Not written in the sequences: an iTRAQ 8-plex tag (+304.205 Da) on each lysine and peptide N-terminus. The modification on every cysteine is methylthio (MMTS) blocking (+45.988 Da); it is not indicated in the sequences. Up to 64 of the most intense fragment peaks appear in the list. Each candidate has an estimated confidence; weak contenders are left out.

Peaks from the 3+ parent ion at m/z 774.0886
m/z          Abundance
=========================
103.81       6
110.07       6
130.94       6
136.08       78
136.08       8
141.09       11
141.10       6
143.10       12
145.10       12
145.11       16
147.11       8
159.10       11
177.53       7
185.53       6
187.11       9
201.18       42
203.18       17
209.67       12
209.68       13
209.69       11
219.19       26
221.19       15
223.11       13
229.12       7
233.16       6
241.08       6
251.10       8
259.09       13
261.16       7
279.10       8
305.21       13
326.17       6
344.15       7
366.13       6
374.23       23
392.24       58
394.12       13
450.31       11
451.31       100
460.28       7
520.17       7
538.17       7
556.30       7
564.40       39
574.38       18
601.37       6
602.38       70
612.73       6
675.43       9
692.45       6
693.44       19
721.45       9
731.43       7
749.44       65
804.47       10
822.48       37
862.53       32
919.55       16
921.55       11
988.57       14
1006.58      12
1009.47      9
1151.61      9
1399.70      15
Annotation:
- 451.31: y1
- 564.40: y2
- 693.44: y3
- 822.48: y4
- 921.55: y5
- 1151.61: y7
- 392.24: b1
- 602.38: b3
- 749.44: b4
- 862.53: b5
- 919.55: b6
- 1006.58: b7
- 1399.70: b10
- 675.43: y3-H2O
- 804.47: y4-H2O
- 731.43: b4-H2O
- 988.57: b7-H2O
- 574.38: a3
- 721.45: a4
- 223.11: internal SY-CO
- 229.12: internal VE
- 233.16: internal IF-CO
- 241.08: internal EE-H2O
- 251.10: internal SY
- 259.09: internal EE
- 261.16: internal IF
- 279.10: internal YD
- 344.15: internal DVE
- 366.13: internal SYD
- 394.12: internal YDD
- 136.08: immonium Y
- 305.21: tag ion
ID: SPIFLGSYDDVEEIK
Estimated confidence: near certain, 99%
Modifications: only the fixed ones; Monoisotopic mass: 2319.2460 Da; Error: -0.9 ppm; Cleavages seen: 12 of 14; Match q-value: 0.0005; Measured neutral mass: 2319.244 Da

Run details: The sample was taken from Triticum aestivum. Sample details: strain: near-isogenic line pair qDSI.4B.1-8; material: flag leaf; time: 7 days after anthesis; fraction: 8. The proteins underwent trypsin digestion. Source instrument: Q Exactive HF.